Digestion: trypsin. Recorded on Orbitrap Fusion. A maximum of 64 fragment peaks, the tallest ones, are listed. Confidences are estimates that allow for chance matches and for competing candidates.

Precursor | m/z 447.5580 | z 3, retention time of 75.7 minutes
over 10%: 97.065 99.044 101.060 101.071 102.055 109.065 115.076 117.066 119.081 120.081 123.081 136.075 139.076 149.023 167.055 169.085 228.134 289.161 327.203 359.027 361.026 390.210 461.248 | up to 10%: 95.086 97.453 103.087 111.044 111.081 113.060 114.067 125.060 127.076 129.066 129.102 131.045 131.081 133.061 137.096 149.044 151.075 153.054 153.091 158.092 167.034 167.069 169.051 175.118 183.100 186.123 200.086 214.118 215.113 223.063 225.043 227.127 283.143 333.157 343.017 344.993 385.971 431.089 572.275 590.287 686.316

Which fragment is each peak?
175.118 y1; 289.161 y3; 390.210 y4; 461.248 y5; 590.287 y6; 228.134 b2; 327.203 b3; 158.092 y1-NH3; 215.113 y2-NH3; 572.275 y6-H2O; 686.316 y7-H2O; 102.055 immonium E; 120.081 immonium F; 136.075 immonium Y

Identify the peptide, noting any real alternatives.
- INVYFNEATGGR (near certain, 99%)

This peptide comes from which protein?
Tubulin beta-1/beta-2 chain (TUBB1, P04690), residues 47 to 58.

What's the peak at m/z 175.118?
The m/z 175.118 peak is y1, meaning the last residue (R), charge 1+.

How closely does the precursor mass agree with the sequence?
Referenced to the computed m/z of 447.5580, the error is +0.1 ppm.

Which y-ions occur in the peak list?
y1, y3, y4, y5 and y6.